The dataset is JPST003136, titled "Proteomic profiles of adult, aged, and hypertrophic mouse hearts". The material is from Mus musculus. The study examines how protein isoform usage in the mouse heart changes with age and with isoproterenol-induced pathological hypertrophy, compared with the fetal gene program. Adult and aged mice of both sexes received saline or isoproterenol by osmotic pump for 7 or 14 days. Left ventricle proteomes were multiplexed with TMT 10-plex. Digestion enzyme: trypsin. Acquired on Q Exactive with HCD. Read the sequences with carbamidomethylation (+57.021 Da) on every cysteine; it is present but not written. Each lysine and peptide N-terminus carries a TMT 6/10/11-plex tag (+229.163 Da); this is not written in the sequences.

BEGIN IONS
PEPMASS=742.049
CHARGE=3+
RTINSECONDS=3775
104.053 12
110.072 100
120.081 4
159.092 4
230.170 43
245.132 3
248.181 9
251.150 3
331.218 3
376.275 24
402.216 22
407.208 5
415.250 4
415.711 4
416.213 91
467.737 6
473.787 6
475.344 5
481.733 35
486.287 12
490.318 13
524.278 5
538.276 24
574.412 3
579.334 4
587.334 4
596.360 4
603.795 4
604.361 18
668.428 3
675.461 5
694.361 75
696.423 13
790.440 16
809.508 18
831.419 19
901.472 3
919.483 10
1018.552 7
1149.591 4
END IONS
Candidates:
- TFTDHMLMVEWNNK | confident, 99%
PTMs: only the fixed ones
Formula: C94[13C]8H156N22[15N]2O27S2
Calculated mass: 2223.1222 Da
Share of listed intensity explained: 81%
Cleavages seen: 12 of 13
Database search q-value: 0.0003
Assignments: 104.053 [imm(M)]; 110.072 [imm(H)]; 120.081 [imm(F)]; 159.092 [imm(W)]; 230.170 [whole tag]; 245.132 [internal ML]; 331.218 [b1]; 376.275 [y1]; 407.208 [b5-H2O(2+)]; 416.213 [b5(2+)]; 481.733 [b6(2+)]; 490.318 [y2]; 538.276 [b7(2+)]; 579.334 [b3]; 587.334 [y3-NH3]; 603.795 [b8(2+)]; 604.361 [y3]; 694.361 [b4]; 790.440 [y4]; 831.419 [b5]; 901.472 [y5-H2O]; 919.483 [y5]; 1018.552 [y6]; 1149.591 [y7]